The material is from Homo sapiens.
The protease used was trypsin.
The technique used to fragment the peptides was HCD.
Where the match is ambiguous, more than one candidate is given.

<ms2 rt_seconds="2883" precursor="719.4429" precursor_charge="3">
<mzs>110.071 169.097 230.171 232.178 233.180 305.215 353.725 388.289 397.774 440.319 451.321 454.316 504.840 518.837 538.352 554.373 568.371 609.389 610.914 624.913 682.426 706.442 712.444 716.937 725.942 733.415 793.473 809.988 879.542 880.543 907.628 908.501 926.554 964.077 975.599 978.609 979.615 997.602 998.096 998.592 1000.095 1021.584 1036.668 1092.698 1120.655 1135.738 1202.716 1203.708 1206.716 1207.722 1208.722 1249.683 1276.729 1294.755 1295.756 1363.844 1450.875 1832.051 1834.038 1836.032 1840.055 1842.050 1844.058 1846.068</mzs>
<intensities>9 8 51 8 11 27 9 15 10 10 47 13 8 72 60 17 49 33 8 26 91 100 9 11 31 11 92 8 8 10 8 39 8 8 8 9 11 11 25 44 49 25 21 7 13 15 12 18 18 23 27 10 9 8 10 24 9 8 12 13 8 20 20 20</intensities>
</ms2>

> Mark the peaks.
451.321: y1 | 538.352: y2 | 609.389: y3 | 706.442: y4 | 353.725: y4 2+ | 793.473: y5 | 908.501: y6 | 1021.584: y7 | 1120.655: y8 | 397.774: b2 2+ | 907.628: b3 | 454.316: b3 2+ | 1036.668: b4 | 518.837: b4 2+ | 1135.738: b5 | 568.371: b5 2+ | 624.913: b6 2+ | 1363.844: b7 | 682.426: b7 2+ | 1450.875: b8 | 725.942: b8 2+ | 809.988: b10 2+ | 716.937: b8-H2O 2+ | 169.097: internal PA | 305.215: cleaved tag

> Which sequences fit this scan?
1) (tmtpro)-GK(tmtpro)IEVLDSPASK(tmtpro), probability 99%

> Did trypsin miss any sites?
Yes; the enzyme missed 1, after K2.